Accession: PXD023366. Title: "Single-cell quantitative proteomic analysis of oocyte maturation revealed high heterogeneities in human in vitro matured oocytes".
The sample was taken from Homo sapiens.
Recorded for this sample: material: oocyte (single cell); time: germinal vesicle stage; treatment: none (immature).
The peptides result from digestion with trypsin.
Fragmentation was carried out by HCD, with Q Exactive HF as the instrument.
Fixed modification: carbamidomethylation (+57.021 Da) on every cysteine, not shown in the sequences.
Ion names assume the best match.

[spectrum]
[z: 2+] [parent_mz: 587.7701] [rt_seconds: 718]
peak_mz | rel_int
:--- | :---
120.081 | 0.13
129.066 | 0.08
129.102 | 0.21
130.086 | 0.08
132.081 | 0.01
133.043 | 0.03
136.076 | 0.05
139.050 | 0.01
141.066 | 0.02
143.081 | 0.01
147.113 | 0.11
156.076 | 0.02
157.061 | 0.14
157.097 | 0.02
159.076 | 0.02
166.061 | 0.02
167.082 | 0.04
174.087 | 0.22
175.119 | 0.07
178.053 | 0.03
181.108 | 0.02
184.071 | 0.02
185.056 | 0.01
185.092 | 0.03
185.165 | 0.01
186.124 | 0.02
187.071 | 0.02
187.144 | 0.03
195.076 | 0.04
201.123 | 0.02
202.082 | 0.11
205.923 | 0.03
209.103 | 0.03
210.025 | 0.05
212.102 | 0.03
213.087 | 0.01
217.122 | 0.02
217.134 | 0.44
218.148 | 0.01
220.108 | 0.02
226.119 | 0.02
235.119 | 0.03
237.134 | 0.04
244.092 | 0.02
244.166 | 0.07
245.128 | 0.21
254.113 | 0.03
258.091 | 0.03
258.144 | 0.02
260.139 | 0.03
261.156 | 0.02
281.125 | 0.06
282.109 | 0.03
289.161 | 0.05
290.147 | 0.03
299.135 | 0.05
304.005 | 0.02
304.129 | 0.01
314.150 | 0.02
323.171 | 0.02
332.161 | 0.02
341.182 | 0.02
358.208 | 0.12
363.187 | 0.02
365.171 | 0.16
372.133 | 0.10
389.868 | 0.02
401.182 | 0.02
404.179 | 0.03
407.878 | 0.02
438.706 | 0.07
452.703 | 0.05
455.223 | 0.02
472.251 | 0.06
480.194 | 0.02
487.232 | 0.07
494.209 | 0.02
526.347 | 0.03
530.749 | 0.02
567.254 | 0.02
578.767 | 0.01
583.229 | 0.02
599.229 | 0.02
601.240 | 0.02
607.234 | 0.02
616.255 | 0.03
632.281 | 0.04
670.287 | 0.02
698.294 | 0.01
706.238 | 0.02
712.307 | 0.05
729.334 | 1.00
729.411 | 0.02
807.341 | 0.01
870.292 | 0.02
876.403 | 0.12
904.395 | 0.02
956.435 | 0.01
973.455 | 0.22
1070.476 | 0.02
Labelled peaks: 147.11 -> y1+ | 261.16 -> y2+ | 358.21 -> y3+ | 472.25 -> y4+ | 632.28 -> y5+ | 729.33 -> y6+ | 365.17 -> y6++ | 876.40 -> y7+ | 438.71 -> y7++ | 973.46 -> y8+ | 487.23 -> y8++ | 530.75 -> y9++ | 202.08 -> b2+ | 299.14 -> b3+ | 129.10 -> y1-H2O+ | 130.09 -> y1-NH3+ | 341.18 -> y3-NH3+ | 455.22 -> y4-NH3+ | 712.31 -> y6-NH3+ | 956.44 -> y8-NH3+ | 184.07 -> b2-H2O+ | 185.06 -> b2-NH3+ | 281.13 -> b3-H2O+ | 282.11 -> b3-NH3+ | 174.09 -> a2+ | 578.77 -> parent-H2O++ | 157.10 -> int(SP-CO) | 167.08 -> int(SP-H2O) | 185.09 -> int(SP) | 212.10 -> int(NP) | 217.13 -> int(PF-CO) | 245.13 -> int(PF) | 258.09 -> int(PC) | 314.15 -> int(SPF-H2O) | 332.16 -> int(SPF) | 372.13 -> int(PCN) | 583.23 -> int(PCNPN) | 616.26 -> int(PFPCN) | 120.08 -> imm(F) | 133.04 -> imm(C(cam))
Likeliest peptide: NSPFPCNPNK
Match probability: 99%
PTMs: only the fixed ones
Precursor error: +1.7 ppm
Cleavages seen: 9 of 9
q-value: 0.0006
Source protein: Phospholipase B1, membrane-associated (PLB1, Q6P1J6)
Organism: Homo sapiens